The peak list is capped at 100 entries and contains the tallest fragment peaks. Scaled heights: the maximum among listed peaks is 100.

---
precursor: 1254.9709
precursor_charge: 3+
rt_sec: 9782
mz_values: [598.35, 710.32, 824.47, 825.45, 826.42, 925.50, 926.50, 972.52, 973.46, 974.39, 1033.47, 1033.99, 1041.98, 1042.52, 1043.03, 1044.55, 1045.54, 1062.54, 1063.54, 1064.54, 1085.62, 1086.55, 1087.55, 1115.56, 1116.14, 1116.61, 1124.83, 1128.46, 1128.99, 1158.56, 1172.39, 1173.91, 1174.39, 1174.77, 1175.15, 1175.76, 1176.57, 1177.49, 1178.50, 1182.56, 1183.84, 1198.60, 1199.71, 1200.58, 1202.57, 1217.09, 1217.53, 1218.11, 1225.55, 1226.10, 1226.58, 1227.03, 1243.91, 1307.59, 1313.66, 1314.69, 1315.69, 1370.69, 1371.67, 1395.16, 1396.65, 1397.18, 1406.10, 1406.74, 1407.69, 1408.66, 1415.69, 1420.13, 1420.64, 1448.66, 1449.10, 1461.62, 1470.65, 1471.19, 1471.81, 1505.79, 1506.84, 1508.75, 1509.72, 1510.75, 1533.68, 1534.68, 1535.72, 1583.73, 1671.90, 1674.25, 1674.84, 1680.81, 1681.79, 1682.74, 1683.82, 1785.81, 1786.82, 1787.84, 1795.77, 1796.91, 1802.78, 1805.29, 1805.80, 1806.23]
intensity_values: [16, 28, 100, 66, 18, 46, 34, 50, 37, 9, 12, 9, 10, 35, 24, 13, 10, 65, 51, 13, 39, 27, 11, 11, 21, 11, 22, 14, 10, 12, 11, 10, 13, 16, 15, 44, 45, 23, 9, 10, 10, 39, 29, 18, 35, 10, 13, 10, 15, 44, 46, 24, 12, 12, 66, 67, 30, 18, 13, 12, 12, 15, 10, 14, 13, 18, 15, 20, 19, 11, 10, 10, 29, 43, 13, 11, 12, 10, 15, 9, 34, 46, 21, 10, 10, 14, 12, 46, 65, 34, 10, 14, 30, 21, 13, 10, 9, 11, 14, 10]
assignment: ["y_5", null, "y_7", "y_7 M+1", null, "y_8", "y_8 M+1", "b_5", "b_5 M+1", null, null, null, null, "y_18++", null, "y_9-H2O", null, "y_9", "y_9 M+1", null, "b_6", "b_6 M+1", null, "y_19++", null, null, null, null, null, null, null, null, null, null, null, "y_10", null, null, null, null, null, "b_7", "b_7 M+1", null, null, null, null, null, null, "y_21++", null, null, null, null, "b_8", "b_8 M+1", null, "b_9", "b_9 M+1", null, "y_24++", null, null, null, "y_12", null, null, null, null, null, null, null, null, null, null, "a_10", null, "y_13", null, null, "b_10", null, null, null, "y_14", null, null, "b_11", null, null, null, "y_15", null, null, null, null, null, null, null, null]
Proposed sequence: (tmtpro)-LYEFDLIDGYFPTVNYTTMIHTPENPVIR 99%
Modified residues: a TMTpro tag on the N-terminus
Chemical formula: C169[13C]7H261N37[15N]2O50S
Theoretical neutral mass: 3761.8976 Da
Species: Homo sapiens
Stretches of unproven order: L1-D5, P12-V14, T18-M19, P23-E24, N25-R29

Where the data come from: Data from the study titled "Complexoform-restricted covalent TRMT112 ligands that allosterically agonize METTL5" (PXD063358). Taxon: Homo sapiens. Experimental condition: strain: Ramos; material: cells; extract: streptavidin enrichment of probe-labelled proteins (protein-directed ABPP); method: TMT multiplex, MS3, Orbitrap; multiplexed conditions: DMSO or competitors FWG-1A, FWG-1B, FWG-2A, FWG-2B (50 µM, 3 h) followed by alkyne probes FWG-3A, FWG-3B, FWG-4A, FWG-4B (10 µM, 1 h); fraction: 09. The peptides come from proteins digested with trypsin. Acquired with CID fragmentation. Fragment tolerance: 0.5 m/z.